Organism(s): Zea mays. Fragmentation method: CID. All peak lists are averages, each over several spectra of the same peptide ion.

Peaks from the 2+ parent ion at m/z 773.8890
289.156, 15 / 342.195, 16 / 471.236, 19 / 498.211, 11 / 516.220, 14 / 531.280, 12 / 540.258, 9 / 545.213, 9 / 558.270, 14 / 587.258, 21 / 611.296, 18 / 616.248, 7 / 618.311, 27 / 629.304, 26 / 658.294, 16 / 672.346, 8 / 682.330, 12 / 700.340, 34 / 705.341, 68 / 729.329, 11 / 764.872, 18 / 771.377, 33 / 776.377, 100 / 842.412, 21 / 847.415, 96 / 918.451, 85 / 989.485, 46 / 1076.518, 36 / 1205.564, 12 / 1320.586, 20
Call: ILDESAAAASSEIGGR (0.99)
Cleavages seen: 11 of 15 | Order not shown by the fragments: E12-I13, G14-R16
Peaks accounted for: 289.16: y3, 531.28: y5, 618.31: y6, 705.34: y7, 776.38: y8, 847.42: y9, 918.45: y10, 989.49: y11, 1076.52: y12, 1205.56: y13, 1320.59: y14, 342.20: b3, 471.24: b4, 558.27: b5, 629.30: b6, 700.34: b7, 771.38: b8, 842.41: b9, 540.26: b5-H2O, 611.30: b6-H2O, 682.33: b7-H2O, 672.35: a7, 764.87: precursor-H2O++